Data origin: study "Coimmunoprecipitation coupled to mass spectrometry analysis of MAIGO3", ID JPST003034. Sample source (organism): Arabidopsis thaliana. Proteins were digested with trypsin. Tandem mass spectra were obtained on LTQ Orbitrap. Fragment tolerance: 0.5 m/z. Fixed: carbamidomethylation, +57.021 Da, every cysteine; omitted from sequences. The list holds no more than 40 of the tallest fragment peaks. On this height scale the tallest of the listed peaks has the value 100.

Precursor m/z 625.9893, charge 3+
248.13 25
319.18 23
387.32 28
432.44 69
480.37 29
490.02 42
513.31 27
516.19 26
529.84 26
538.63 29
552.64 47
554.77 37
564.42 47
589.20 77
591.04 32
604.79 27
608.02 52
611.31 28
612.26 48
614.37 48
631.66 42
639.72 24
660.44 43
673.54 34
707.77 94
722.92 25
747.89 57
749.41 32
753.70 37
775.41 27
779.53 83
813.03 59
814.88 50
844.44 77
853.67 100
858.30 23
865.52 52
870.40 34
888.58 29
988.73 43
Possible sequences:
1. AVADASSVASELDEVLATK: 0.90
Molecular formula: C79H134N20O32
Mass error: -0.7 ppm
Share of listed intensity explained: 36%
Observed mass: 1874.946 Da
Matched peaks: 853.67 y17^2; 779.53 b16^2; 432.44 y4; 865.52 b18^2; 814.88 b17^2; 988.73 b11; 660.44 y6; 673.54 b14^2; 888.58 y8; 513.31 y5-H2O; 775.41 y7; 722.92 b15^2; 248.13 y2; 319.18 y3